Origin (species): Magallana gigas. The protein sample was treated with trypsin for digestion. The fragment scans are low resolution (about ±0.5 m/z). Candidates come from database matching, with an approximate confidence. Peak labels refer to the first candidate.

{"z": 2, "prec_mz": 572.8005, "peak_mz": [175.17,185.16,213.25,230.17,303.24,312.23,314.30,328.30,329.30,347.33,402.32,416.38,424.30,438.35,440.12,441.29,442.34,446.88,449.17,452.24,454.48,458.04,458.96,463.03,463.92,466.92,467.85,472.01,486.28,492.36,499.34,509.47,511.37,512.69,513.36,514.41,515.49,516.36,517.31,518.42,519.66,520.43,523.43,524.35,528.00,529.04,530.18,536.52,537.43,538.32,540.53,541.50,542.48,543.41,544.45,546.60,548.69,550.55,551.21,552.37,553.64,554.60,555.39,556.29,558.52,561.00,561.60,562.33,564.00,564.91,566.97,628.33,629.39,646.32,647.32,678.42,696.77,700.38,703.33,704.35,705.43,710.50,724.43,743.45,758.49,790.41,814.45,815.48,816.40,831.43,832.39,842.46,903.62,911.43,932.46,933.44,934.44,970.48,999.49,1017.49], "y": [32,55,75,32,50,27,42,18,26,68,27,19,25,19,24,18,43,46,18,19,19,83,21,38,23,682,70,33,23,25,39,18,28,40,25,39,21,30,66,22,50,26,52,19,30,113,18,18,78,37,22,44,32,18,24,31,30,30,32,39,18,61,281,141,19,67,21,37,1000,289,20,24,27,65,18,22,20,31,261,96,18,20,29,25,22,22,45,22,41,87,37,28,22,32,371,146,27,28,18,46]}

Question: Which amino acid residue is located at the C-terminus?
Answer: Arginine, i.e. R.

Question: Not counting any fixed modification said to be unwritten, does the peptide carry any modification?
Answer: No reportable modification.

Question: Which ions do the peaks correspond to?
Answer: [(175.17, "y1 +R"), (303.24, "y2 +Q"), (402.32, "y3 +V"), (517.31, "y4 +D"), (646.32, "y5 +E"), (703.33, "y6 +G"), (831.43, "y7 +Q"), (932.46, "y8 +T"), (466.92, "y8 2+"), (213.25, "b2 +VI"), (314.30, "b3 +T"), (442.34, "b4 +Q"), (743.45, "b7 +GED"), (842.46, "b8 +V"), (970.48, "b9 +Q"), (458.04, "y8-H2O 2+"), (424.30, "b4-H2O"), (185.16, "a2"), (564.00, "precursor-H2O 2+"), (518.42, "y4 M+1"), (647.32, "y5 M+1"), (704.35, "y6 M+1"), (832.39, "y7 M+1"), (933.44, "y8 M+1")]

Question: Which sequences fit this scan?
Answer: VITQGEDVQR [secure]

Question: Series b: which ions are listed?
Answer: b2, b3, b4, b7, b8 and b9.

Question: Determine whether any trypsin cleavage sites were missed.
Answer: None.

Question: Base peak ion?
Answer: The m/z 564.00 peak is precursor-H2O 2+, meaning the whole peptide after loss of water.

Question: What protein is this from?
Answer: Ciliogenesis-associated TTC17-interacting protein (CGI_10005459, K1PAC7), residues 152 to 161.